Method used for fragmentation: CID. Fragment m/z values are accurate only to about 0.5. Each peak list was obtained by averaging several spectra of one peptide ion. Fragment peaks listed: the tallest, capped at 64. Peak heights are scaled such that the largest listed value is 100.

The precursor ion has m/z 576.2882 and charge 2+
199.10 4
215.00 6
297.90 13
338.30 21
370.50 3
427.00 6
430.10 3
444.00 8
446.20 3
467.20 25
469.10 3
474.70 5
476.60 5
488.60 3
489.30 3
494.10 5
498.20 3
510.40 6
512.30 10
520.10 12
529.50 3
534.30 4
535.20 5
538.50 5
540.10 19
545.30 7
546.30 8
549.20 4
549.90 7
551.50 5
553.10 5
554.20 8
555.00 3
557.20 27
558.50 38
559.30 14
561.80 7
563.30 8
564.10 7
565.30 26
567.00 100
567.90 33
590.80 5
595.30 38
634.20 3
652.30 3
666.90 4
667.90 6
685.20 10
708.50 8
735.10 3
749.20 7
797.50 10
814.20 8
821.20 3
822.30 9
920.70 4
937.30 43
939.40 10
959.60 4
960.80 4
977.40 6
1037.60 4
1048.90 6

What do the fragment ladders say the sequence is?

With a charge of 2+, the precursor at m/z 576.2882 amounts to 1150.562 Da as a neutral molecule.

We read the y series from the C-terminus, starting from water plus a proton (19.018):
y2 338.30: +319.28 = perhaps R + Y (order unknown)
y3 467.20: +128.90 = E
y4 595.30: +128.10 = K/Q
y5 708.50: +113.20 = L/I
y6 822.30: +113.80 = N
y7 937.30: +115.00 = D
Taking the last y ion from MH+ leaves 214.27 = perhaps D + V, or L/I + T (order unknown)

Reading from the N-terminal end, the b series starts at a proton (1.007):
b2 215.00: +213.99 = perhaps D + V, or L/I + T (order unknown)
b4 444.00: +229.00 = perhaps D + N, or K/Q + T (order unknown)
b5 557.20: +113.20 = L/I
b6 685.20: +128.00 = K/Q
b7 814.20: +129.00 = E
b8 977.40: +163.20 = Y
Whole peptide (MH+, less water) minus the last b ion: 156.16 = R

So far the sequence reads [213.99 Da]DNL(K/Q)EYR, with masses in place of the unread parts. L = Leu or Ile.

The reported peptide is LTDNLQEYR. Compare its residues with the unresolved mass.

213.99: LT, 214.132 by calculation
The peptide's calculated mass is 1150.562 Da.

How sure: high, 99%
Peak assignments: y2 338.30; y3 467.20; y4 595.30; y4^2+ 297.90; y5 708.50; y6 822.30; y7 937.30; y8^2+ 520.10; b2 215.00; b4 444.00; b5 557.20; b6 685.20; b7 814.20; b8 977.40; b4-NH3 427.00; b5-NH3 540.10; precursor-H2O^2+ 567.00